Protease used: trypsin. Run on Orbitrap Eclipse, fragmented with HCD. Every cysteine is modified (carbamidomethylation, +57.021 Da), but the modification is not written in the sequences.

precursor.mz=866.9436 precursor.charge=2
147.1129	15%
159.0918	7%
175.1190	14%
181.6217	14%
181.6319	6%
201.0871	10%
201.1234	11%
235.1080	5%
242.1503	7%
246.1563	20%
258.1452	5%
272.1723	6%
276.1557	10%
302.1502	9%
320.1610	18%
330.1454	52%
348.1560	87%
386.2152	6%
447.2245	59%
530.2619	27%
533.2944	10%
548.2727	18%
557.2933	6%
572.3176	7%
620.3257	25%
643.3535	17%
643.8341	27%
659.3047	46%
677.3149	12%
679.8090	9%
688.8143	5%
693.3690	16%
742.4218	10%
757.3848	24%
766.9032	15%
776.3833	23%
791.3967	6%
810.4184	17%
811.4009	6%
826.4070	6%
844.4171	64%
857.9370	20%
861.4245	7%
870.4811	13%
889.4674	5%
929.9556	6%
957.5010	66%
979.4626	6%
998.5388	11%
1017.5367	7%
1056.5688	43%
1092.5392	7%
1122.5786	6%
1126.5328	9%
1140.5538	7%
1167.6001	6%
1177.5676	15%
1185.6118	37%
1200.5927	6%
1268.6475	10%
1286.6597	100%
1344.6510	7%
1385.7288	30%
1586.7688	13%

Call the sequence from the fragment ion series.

The precursor is at m/z 866.9436, its charge is 2+, and its neutral mass is 1731.873 Da.

Stepping through the y ions from the C-terminus, beginning from water plus a proton (19.018):
y1 147.1129: +128.0951 = K
y2 276.1557: +129.0428 = E
y(n) 533.2944: +257.1387 = possibly E + K, or R + T (order not shown)
y(n) 620.3257: +87.0313 = S
y(n) 757.3848: +137.0591 = H
y(n) 844.4171: +87.0323 = S
y(n) 957.5010: +113.0839 = L/I
y(n) 1056.5688: +99.0678 = V
y(n) 1185.6118: +129.0430 = E
y(n) 1286.6597: +101.0479 = T
y(n) 1385.7288: +99.0691 = V
The whole peptide (MH+) lies 347.15 above the last y ion, matching a stretch of undetermined residues

b series | from N-terminus | start H+ (1.007):
b2 201.0871: +200.0798 = possibly A + E (order not shown)
b3 348.1560: +147.0689 = F
b4 447.2245: +99.0685 = V
b5 548.2727: +101.0482 = T
b6 677.3149: +129.0422 = E
b7 776.3833: +99.0684 = V
b8 889.4674: +113.0841 = L/I
b(n) 1200.5927: +311.1253 = a stretch of undetermined residues
b(n) 1344.6510: +144.0583 = possibly G + S (order not shown)
b(n) 1586.7688: +242.1178 = possibly E + L/I, or N + Q (order not shown)
Spacing between the final b ion and MH+ minus water: 128.10 = K

Joining the ladders at b 1344.6510 and y 276.1557: 113.08 = L/I

Together the steps give [200.0798 Da]FVTEVLSHS[144.0583 Da]LEK, with each open stretch written as its mass. L is written for L/I.

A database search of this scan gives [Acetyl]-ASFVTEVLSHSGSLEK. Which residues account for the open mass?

200.0798: [Acetyl]-AS, 200.080 by calculation
144.0583: GS, 144.053 by calculation
Calculated mass 1731.868 Da; observed 1731.873 Da.

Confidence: high
Peak labels:
- y1, 147.11
- b2, 201.09
- VT internal, 201.12
- SF internal, 235.11
- y2-H2O, 258.15
- y2, 276.16
- a3, 320.16
- b3-H2O, 330.15
- b3, 348.16
- b4, 447.22
- b5-H2O, 530.26
- y5, 533.29
- b5, 548.27
- y6, 620.33
- y12^2, 643.83
- b6-H2O, 659.30
- b6, 677.31
- y13^2, 693.37
- y7, 757.38
- y14^2, 766.90
- b7, 776.38
- y15^2, 810.42
- y8-H2O, 826.41
- y8, 844.42
- p-H2O^2, 857.94
- b8, 889.47
- y9, 957.50
- y10, 1056.57
- y11-H2O, 1167.60
- y11, 1185.61
- b11, 1200.59
- y12-H2O, 1268.65
- y12, 1286.66
- b13, 1344.65
- y13, 1385.73
- b15, 1586.77
Likely interfering peptide: DGLTQSDKDTLDSLLQQVASVNPR (3+), giving y1 175.12, y2 272.17, y3 386.22, y5 572.32, y6 643.35, y7 742.42, y8 870.48, y9 998.54